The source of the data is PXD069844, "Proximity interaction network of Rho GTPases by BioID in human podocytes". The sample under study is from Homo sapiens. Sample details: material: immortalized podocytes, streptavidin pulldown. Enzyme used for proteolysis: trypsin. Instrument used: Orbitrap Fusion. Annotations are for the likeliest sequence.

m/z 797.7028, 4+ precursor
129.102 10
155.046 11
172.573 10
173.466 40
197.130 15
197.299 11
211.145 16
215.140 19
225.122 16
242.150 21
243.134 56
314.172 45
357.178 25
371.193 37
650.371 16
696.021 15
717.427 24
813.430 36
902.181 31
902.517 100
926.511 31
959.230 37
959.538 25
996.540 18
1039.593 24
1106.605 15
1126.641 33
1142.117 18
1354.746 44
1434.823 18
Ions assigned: {"996.540": "y8", "717.427": "y12^2", "902.181": "y23^3", "243.134": "b2", "314.172": "b3", "371.193": "b4", "926.511": "b17^2", "129.102": "y1-18", "225.122": "b2-18", "215.140": "a2", "242.150": "int(LAG)"}
Top candidate: [+27.9949]-TLAGLPLLVAYKEDEIPVLKDELIHELK - 40%; anything else - 60%